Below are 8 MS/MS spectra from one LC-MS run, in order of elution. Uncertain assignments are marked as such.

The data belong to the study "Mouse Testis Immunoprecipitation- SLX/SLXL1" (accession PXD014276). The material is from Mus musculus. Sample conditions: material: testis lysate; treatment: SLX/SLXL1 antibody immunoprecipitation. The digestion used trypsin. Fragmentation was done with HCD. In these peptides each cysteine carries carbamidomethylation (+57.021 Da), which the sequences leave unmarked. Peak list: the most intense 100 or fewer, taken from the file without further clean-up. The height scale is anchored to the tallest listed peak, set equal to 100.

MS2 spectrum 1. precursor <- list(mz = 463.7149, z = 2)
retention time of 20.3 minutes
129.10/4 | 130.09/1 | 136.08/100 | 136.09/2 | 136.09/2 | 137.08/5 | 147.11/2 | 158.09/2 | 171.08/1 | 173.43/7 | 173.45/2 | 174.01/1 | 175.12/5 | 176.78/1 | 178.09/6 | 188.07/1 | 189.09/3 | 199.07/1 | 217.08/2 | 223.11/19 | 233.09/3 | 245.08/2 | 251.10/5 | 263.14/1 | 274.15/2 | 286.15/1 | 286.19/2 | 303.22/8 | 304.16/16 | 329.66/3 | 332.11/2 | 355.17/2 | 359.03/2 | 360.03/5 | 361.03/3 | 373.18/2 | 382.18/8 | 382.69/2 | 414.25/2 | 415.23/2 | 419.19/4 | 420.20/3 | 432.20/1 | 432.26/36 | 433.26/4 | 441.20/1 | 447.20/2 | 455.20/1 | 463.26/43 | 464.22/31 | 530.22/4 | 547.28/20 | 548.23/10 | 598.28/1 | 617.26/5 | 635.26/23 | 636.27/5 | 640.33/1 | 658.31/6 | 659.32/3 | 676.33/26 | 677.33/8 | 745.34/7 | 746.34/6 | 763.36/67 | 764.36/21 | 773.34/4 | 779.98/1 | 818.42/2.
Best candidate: YSEDERK - 0.99
Interpreted peaks: 136.08 -> Y immonium, 763.36 -> y6, 432.26 -> y3, 676.33 -> y5, 764.36 -> y6 isotope, 547.28 -> y4, 223.11 -> a2, 303.22 -> y2, 382.18 -> y6(2+), 677.33 -> y5 isotope, 745.34 -> y6-H2O, 658.31 -> y5-H2O, 137.08 -> Y immonium isotope, 251.10 -> b2, 530.22 -> internal EDER, 129.10 -> y1-H2O, 433.26 -> y3 isotope, 233.09 -> b2-H2O, 329.66 -> y5-H2O(2+), 189.09 -> internal SE-CO, 659.32 -> y5-H2O isotope, 415.23 -> y3-NH3, 414.25 -> y3-H2O, 286.19 -> y2-NH3, 382.69 -> y6(2+) isotope, 332.11 -> internal SED, 245.08 -> internal ED, 217.08 -> internal SE, 373.18 -> y6-H2O(2+), 147.11 -> y1, 274.15 -> y4(2+), 130.09 -> y1-NH3, 455.20 -> precursor-NH3(2+), 286.15 -> internal ER, 199.07 -> internal SE-H2O

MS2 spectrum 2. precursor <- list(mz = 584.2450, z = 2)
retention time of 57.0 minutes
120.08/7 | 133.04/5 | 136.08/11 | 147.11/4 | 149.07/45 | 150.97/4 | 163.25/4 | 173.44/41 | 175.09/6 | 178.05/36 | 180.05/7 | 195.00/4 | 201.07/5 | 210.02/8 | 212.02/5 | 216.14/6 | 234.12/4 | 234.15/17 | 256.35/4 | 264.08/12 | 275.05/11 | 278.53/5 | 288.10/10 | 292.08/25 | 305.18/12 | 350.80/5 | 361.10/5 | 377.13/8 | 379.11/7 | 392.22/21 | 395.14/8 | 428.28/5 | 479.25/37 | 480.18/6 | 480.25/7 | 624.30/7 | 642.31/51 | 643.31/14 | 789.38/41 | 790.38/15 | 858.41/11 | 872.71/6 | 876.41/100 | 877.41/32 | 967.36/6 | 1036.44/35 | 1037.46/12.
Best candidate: MCSFYSSASK - 0.99
Interpreted peaks: 876.41 -> y8, 642.31 -> y6, 789.38 -> y7, 479.25 -> y5, 1036.44 -> y9, 877.41 -> y8 isotope, 292.08 -> b2, 392.22 -> y4, 234.15 -> y2, 790.38 -> y7 isotope, 643.31 -> y6 isotope, 264.08 -> a2, 305.18 -> y3, 136.08 -> Y immonium, 480.25 -> y5 isotope, 379.11 -> b3, 624.30 -> y6-H2O, 120.08 -> F immonium, 216.14 -> y2-H2O, 361.10 -> b3-H2O, 133.04 -> C(cam) immonium, 147.11 -> y1

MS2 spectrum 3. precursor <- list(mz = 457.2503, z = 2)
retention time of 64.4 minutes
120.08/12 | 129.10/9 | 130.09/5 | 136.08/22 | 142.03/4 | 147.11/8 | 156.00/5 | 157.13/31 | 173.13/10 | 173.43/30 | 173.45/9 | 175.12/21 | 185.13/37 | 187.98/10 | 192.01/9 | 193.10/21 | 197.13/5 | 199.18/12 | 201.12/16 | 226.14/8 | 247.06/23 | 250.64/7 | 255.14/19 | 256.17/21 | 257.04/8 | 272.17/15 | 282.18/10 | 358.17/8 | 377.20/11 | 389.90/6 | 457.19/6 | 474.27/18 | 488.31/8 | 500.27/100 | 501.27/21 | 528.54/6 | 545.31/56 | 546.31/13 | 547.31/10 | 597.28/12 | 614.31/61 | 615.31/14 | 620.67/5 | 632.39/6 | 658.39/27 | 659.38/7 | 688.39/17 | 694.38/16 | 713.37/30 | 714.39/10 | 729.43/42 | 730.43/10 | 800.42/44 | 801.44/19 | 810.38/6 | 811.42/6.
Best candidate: LSVNPMPR - 0.99
Interpreted peaks: 500.27 -> y4, 614.31 -> y5, 800.42 -> y7, 713.37 -> y6, 175.12 -> y1, 501.27 -> y4 isotope, 255.14 -> y2-NH3, 201.12 -> b2, 272.17 -> y2, 615.31 -> y5 isotope, 597.28 -> y5-NH3, 282.18 -> b3-H2O, 173.13 -> a2, 250.64 -> y4(2+)
Probable second peptide in the scan: LAAIAVAER/2 at m/z 457.28, with 185.13 -> b2, 256.17 -> b3, 474.27 -> y4, 545.31 -> y5, 658.39 -> y6, 729.43 -> y7

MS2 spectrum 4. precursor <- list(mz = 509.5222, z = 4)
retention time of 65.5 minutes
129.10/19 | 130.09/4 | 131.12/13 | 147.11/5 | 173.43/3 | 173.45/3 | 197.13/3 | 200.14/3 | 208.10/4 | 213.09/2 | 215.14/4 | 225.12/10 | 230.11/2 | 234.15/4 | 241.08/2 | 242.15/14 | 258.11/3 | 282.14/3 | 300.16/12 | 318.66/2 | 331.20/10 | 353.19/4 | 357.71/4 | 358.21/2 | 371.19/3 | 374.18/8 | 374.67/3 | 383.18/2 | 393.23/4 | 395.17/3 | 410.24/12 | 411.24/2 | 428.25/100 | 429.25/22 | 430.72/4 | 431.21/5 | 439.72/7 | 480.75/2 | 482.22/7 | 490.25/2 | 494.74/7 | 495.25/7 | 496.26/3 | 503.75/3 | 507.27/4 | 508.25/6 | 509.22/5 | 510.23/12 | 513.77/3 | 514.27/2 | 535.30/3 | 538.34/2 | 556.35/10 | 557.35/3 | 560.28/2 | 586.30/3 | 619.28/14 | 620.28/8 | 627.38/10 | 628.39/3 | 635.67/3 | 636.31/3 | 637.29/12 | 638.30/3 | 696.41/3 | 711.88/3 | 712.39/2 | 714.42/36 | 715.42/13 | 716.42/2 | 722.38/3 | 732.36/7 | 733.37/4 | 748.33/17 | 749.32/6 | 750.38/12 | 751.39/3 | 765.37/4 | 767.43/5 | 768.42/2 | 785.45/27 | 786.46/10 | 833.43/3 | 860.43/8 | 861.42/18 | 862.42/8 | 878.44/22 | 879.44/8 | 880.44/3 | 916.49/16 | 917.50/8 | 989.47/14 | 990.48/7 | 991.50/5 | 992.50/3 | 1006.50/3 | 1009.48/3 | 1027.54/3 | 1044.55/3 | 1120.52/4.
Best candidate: IQELEHQLQMASAKPPSK - 0.99
Interpreted peaks: 428.25 -> y4, 714.42 -> y7, 785.45 -> y8, 429.25 -> y4 isotope, 878.44 -> b7, 129.10 -> y1-H2O, 861.42 -> b7-NH3, 916.49 -> y9, 242.15 -> b2, 715.42 -> y7 isotope, 410.24 -> y4-H2O, 750.38 -> b6, 786.46 -> y8 isotope, 627.38 -> y6, 331.20 -> y3, 225.12 -> b2-NH3, 556.35 -> y5, 917.50 -> y9 isotope, 879.44 -> b7 isotope, 862.42 -> b7-NH3 isotope, 860.43 -> b7-H2O, 732.36 -> b6-H2O, 439.72 -> b7(2+), 508.25 -> internal LEHQ, 431.21 -> b7-NH3(2+), 767.43 -> y8-H2O, 147.11 -> y1, 357.71 -> y7(2+), 130.09 -> y1-NH3, 393.23 -> y8(2+), 353.19 -> b3-H2O, 234.15 -> y2, 507.27 -> internal HQLQ, 733.37 -> b6-H2O isotope, 430.72 -> b7-H2O(2+), 628.39 -> y6 isotope, 513.77 -> y10-H2O(2+), 751.39 -> b6 isotope, 282.14 -> internal PPS, 395.17 -> internal EHQ, 1027.54 -> y10-NH3, 258.11 -> internal QE, 711.88 -> y13(2+), 371.19 -> b3, 722.38 -> a6, 1044.55 -> y10, 557.35 -> y5 isotope, 200.14 -> internal AK, 880.44 -> b7 2nd isotope, 696.41 -> y7-H2O, 496.26 -> b8(2+), 358.21 -> internal ASAK, 411.24 -> y4-H2O isotope, 538.34 -> y5-H2O, 768.42 -> y8-NH3, 514.27 -> y10-H2O(2+) isotope, 230.11 -> internal ASA

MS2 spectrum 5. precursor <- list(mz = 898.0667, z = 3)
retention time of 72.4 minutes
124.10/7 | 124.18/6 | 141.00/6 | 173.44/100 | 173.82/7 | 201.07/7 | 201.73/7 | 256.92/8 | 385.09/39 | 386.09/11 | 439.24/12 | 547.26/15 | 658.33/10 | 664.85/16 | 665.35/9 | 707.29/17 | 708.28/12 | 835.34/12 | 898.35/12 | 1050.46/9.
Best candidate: NPQVASTWNEVNTNSNTQCGSNNR - 0.60
Interpreted peaks: 707.29 -> y6, 547.26 -> y5, 835.34 -> y7, 439.24 -> b4

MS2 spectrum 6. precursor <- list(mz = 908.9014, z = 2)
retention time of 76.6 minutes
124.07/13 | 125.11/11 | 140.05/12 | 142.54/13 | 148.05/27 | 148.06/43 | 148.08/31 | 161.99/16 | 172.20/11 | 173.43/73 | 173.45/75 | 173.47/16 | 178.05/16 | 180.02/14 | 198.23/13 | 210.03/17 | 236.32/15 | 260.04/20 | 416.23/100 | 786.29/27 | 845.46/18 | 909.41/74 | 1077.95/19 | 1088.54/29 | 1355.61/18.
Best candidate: (pyro)-QGSETDQGADGTTGIPGSR - 0.60
Interpreted peaks: 416.23 -> y4, 1088.54 -> y12, 786.29 -> b8, 845.46 -> y9

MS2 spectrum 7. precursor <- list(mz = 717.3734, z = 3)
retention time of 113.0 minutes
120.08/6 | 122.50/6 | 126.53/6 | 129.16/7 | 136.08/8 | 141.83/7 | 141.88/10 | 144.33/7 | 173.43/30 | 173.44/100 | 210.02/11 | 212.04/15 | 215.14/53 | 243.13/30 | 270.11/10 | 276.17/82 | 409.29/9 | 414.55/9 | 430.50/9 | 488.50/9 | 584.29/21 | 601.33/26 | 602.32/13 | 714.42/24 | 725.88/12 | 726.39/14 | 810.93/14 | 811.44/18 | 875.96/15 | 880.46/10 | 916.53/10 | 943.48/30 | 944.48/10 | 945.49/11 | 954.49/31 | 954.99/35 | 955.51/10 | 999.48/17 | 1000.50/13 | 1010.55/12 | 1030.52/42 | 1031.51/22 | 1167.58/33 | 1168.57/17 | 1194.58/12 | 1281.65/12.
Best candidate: LEGTEGLGLLHSGGDIPLDTR - 0.99
Interpreted peaks: 276.17 -> y2, 215.14 -> a2, 1030.52 -> y10, 954.99 -> y19(2+) isotope, 1167.58 -> y11, 954.49 -> y19(2+), 943.48 -> y9, 243.13 -> b2, 601.33 -> y5, 714.42 -> y6, 584.29 -> y11(2+), 811.44 -> y7-H2O, 1168.57 -> y11 isotope, 726.39 -> y14(2+) isotope, 810.93 -> y16(2+), 725.88 -> y14(2+), 945.49 -> y19-H2O(2+), 880.46 -> b18(2+), 944.48 -> y9 isotope

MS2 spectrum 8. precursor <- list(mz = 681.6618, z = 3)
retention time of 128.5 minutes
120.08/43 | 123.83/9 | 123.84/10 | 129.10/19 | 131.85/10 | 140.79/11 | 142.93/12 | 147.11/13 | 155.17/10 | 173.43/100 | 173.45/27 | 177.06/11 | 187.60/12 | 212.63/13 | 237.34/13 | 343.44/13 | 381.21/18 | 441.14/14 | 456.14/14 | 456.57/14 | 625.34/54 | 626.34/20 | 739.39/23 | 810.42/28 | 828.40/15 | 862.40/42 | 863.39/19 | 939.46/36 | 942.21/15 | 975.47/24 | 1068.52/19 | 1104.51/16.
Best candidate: FGGDKLEDLEEANPFSFK - 0.90
Interpreted peaks: 625.34 -> y5, 120.08 -> F immonium, 862.40 -> b8, 939.46 -> y8, 810.42 -> y7, 975.47 -> b9, 739.39 -> y6, 626.34 -> y5 isotope, 863.39 -> b8 isotope, 1068.52 -> y9, 129.10 -> y1-H2O, 381.21 -> y3, 1104.51 -> b10, 147.11 -> y1